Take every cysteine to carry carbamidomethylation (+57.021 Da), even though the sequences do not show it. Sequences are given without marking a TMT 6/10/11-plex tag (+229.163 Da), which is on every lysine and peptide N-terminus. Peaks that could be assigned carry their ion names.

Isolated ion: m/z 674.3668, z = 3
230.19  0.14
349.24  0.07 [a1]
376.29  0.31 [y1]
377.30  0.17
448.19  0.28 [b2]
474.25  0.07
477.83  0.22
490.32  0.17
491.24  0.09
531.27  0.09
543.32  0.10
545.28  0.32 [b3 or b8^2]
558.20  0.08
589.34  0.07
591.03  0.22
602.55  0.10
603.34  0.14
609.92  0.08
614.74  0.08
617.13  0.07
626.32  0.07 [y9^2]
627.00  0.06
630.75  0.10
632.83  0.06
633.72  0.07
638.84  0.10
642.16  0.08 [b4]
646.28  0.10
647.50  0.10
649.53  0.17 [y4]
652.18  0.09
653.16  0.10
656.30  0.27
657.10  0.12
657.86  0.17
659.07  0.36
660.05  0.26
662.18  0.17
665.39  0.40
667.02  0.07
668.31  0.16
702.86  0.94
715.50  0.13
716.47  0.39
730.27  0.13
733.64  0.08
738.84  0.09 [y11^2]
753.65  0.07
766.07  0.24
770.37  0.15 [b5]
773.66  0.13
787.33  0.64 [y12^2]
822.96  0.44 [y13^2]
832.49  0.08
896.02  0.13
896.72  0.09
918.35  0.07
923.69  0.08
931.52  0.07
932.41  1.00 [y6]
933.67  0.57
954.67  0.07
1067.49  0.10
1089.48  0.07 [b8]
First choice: FAPPQPAEPWSSVK with a sodium ion in place of a proton (+21.982 Da) (unlocalised)
Certainty: good
Precursor neutral mass: 2020.079 Da

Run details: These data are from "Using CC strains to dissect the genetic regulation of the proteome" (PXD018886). The sample material stems from Mus musculus. Digestion was done with trypsin. The measurements used Orbitrap Fusion Lumos as the mass spectrometer and CID for fragmentation. Fragments were measured at unit resolution, so match them within 0.5 m/z.